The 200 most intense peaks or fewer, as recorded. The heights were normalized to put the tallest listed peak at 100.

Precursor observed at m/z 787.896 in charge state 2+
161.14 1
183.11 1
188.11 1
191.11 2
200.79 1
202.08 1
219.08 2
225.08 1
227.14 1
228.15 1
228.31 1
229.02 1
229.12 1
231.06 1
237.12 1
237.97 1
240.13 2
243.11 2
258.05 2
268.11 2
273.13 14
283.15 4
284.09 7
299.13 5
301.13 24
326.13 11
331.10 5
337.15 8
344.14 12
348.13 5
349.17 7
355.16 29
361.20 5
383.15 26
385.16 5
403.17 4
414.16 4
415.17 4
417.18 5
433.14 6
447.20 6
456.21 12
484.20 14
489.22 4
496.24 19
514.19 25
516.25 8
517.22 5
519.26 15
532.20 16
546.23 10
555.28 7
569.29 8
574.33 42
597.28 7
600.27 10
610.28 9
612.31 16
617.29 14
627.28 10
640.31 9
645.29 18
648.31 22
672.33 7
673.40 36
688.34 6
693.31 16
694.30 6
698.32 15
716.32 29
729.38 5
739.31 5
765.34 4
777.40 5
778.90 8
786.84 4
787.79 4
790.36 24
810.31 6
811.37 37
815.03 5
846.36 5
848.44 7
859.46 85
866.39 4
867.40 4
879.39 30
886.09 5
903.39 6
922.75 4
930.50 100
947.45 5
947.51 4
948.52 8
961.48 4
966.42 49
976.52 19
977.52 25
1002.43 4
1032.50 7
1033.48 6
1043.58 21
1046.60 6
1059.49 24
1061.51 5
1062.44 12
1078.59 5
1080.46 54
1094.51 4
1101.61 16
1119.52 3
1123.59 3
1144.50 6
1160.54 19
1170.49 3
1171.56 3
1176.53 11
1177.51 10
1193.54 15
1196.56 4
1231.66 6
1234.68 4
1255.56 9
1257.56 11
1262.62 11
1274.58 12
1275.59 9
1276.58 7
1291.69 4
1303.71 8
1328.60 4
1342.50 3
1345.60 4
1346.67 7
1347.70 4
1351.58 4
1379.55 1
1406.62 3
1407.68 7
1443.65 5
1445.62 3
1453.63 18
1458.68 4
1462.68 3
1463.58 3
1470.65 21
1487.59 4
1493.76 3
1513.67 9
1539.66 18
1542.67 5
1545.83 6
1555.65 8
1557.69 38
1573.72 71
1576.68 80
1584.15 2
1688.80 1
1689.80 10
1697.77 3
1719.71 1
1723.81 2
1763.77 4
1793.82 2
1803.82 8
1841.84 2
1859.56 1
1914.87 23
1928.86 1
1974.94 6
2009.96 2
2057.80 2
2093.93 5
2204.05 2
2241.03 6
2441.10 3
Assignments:
* 229.12 = b2
* 326.13 = b3-H2O
* 344.14 = b3
* 514.19 = b5-H2O
* 532.20 = b5
* 574.33 = y5
* 617.29 = a6
* 627.28 = b6-H2O
* 645.29 = b6
* 673.40 = y6
* 698.32 = b7-H2O
* 716.32 = b7
* 778.90 = p-H2O 2+
* 859.46 = y8
* 930.50 = y9
* 1043.58 = y10
* 1346.67 = y13
Possible sequences:
* EVDMGLAADVGTLQR	firm, 98%
Modified residues: none
Monoisotopic mass: 1573.7770 Da
Matched intensity: 24%
Bond coverage: 7 of 14
Source protein: Delta(3,5)-Delta(2,4)-dienoyl-CoA isomerase, mitochondrial (Ech1, O35459)
Protein's organism: Mus musculus

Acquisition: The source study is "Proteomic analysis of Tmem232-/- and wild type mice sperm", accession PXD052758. The origin of the sample is Mus musculus. Experimental condition: material: sperm from caudal epididymis; time: 8 weeks old; multiplexed genotypes: Tmem232 knockout and wild type. Proteins were subjected to digestion with trypsin. Source instrument: timsTOF Pro. Charge deconvolution was applied to those fragments whose charge was readable.